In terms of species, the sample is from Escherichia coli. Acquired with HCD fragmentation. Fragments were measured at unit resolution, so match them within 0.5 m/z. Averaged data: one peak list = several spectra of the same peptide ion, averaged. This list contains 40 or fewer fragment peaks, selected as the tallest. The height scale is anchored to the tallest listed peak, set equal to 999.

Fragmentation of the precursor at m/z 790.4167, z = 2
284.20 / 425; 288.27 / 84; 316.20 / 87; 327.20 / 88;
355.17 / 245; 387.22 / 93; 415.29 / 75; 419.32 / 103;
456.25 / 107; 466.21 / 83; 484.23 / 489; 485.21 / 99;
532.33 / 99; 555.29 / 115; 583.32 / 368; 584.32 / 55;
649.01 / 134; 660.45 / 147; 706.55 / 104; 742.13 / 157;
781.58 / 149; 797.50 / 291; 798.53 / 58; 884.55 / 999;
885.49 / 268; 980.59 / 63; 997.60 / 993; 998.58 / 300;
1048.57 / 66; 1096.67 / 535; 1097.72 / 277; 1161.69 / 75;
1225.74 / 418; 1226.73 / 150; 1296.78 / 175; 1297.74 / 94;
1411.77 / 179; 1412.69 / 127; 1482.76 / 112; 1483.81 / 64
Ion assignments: 288.27 y2 +LR; 419.32 y3 +M; 532.33 y4 +L; 660.45 y5 +Q; 797.50 y6 +H; 884.55 y7 +S; 997.60 y8 +I; 1096.67 y9 +V; 1225.74 y10 +E; 1296.78 y11 +A; 649.01 y11++; 1411.77 y12 +D; 706.55 y12++; 1482.76 y13 +A; 742.13 y13++; 284.20 b3 +PAD; 355.17 b4 +A; 484.23 b5 +E; 583.32 b6 +V; 1048.57 b10; 1161.69 b11 +L; 980.59 y8-NH3; 466.21 b5-H2O; 327.20 a4; 456.25 a5; 555.29 a6; 781.58 p-H2O++; 485.21 b5 M+1; 584.32 b6 M+1; 798.53 y6 M+1; 885.49 y7 M+1; 998.58 y8 M+1; 1097.72 y9 M+1; 1226.73 y10 M+1; 1297.74 y11 M+1; 1412.69 y12 M+1; 1483.81 y13 M+1
Putative peptide: PADAEVISHQLMLR
Probability correct: 99%
Calculated mass: 1578.8188 Da
Bonds covered: 12 of 13
Protein match: Proline--tRNA ligase (proS, P16659)
Location: 15-28
Taxon: Escherichia coli
Order taken from the database: L13-R14